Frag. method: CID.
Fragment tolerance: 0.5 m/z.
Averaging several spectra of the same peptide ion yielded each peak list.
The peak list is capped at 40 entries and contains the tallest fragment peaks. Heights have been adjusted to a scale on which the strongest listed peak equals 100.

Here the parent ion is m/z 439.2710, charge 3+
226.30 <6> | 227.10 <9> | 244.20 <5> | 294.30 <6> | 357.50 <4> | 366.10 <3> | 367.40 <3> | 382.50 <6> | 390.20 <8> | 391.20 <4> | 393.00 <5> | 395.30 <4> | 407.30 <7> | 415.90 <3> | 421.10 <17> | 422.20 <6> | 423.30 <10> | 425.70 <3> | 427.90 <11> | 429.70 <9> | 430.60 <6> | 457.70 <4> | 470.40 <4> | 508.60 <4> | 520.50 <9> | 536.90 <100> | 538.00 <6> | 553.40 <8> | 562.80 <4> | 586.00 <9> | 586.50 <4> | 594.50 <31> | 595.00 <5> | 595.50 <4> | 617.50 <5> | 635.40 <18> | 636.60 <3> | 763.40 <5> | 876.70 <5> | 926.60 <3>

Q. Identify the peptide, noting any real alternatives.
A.
* KDPVLKDLLFK (prob. 99%)

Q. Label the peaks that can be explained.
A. 227.10 b2-NH3+, 244.20 b2+, 294.30 y2+, 382.50 y6++, 407.30 y3+, 423.30 b4-NH3+, 520.50 y4+, 536.90 y9++, 553.40 b5+, 594.50 y10++, 635.40 y5+, 636.60 y5+ isotope, 876.70 y7+

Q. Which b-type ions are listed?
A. b2 and b5.

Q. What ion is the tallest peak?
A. mz=536.90; ion=y9++; description=the last 9 residues (PVLKDLLFK), charge 2+

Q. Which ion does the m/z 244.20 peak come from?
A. m/z 244.20 represents b2+, namely the first 2 residues (KD), charge 1+.

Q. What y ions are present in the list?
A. y2, y3, y4, y5, y6, y7, y9 and y10.